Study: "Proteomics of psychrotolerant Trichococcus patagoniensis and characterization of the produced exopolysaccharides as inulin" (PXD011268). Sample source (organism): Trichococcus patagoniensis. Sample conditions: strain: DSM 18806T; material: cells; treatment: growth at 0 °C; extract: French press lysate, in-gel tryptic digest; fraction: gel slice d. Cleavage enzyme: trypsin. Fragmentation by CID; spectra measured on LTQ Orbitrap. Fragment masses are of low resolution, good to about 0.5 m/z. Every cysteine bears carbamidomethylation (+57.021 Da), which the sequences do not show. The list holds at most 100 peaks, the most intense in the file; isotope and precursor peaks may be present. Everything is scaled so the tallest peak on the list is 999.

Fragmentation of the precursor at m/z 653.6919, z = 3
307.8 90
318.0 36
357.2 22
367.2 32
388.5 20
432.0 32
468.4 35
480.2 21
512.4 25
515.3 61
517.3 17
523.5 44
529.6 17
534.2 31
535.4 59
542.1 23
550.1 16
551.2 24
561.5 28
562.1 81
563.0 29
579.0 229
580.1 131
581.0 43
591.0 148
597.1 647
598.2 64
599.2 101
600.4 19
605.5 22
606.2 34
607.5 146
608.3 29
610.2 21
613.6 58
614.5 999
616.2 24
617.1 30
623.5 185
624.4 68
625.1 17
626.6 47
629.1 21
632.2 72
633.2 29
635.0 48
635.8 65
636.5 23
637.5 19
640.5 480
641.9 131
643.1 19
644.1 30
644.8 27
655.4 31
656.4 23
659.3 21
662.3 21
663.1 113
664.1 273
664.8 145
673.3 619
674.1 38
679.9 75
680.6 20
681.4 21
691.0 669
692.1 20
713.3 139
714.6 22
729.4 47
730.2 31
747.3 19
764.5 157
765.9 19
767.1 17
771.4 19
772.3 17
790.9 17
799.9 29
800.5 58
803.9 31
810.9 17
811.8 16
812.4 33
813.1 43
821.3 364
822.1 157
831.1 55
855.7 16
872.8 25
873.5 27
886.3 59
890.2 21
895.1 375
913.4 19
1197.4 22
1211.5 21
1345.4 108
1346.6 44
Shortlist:
1) GIM(+15.99)NFTPIRLSVPENVR, 99%
Modifications: oxidation on M3
Formula: C86H143N25O25S
Calculated monoisotopic mass: 1958.0408 Da
Explained intensity: 65%
Bond coverage: 9 of 16
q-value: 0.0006
Protein: Redox-sensing transcriptional repressor Rex (rex, A0A2T5I8B5)
Protein positions: 172-188
Precursor neutral mass: 1958.054 Da
Residues whose order the peaks leave open: G1-I2, P7-I8, L10-S11, P13-R17
Interpreted peaks:
614.5	b(11)-H2O^2 or y(5)
691.0	y(12)^2
597.1	y(15)^3 or y(5)-NH3
673.3	b(12)^2
640.5	y(11)^2
895.1	y(15)^2
821.3	y(14)^2
664.1	b(12)-H2O^2
579.0	b(5)
623.5	b(11)^2
764.5	y(13)^2
713.3	y(6)
663.1	b(6)-NH3
1345.4	b(12)
307.8	y(5)^2
562.1	b(5)-NH3
679.9	b(6)
1346.6	b(12) 13C
523.5	b(9)^2
318.0	b(3)
432.0	b(4)
563.0	b(5)-NH3 13C
890.2	b(8)
913.4	y(8)